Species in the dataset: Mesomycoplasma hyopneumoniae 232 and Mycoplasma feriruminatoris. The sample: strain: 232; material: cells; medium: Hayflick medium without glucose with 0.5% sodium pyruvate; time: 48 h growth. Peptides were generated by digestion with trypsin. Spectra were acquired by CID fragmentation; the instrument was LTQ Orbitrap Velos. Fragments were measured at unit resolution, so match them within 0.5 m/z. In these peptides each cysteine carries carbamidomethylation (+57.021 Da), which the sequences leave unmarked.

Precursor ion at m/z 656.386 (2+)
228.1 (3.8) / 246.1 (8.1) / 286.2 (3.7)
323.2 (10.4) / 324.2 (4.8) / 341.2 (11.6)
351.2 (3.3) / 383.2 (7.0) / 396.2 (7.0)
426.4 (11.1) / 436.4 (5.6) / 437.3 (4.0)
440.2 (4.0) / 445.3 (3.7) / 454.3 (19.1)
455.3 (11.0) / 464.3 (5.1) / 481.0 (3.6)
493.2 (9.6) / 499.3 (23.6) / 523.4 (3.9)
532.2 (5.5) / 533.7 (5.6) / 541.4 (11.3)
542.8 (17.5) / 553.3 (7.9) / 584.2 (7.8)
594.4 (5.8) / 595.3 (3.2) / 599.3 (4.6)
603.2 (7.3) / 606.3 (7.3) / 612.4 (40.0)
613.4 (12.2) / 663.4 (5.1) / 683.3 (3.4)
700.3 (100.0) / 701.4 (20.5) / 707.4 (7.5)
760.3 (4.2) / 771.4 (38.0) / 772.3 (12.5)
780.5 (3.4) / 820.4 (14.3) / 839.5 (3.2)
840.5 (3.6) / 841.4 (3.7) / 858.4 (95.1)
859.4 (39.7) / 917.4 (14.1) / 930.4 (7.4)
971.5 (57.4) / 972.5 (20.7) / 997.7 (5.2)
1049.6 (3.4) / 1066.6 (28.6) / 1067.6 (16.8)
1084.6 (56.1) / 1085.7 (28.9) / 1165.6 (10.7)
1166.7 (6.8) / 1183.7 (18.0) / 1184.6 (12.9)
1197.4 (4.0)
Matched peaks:
246.1	y2 +VK
532.2	y5 +GND
700.3	y7 +PA
771.4	y8 +A
858.4	y9 +S
971.5	y10 +I
1084.6	y11 +I
542.8	y11++
1183.7	y12 +V
341.2	b3 +KVI
454.3	b4 +I
541.4	b5 +S
612.4	b6 +A
780.5	b8 +PA
1066.6	b11 +GND
1165.6	b12 +V
683.3	y7-NH3
840.5	y9-H2O
841.4	y9-NH3
323.2	b3-H2O
436.4	b4-H2O
523.4	b5-H2O
594.4	b6-H2O
1049.6	b11-NH3
426.4	a4
613.4	b6 M+1
701.4	y7 M+1
772.3	y8 M+1
859.4	y9 M+1
972.5	y10 M+1
1085.7	y11 M+1
1166.7	b12 M+1
1184.6	y12 M+1
Assignment: KVIISAPAGNDVK [high, 99%]
Mods: none | Monoisotopic mass: 1310.7558 Da | Intensity explained: 77% | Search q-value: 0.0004 | Species: Mesomycoplasma hyopneumoniae | Measured neutral mass: 1310.757 Da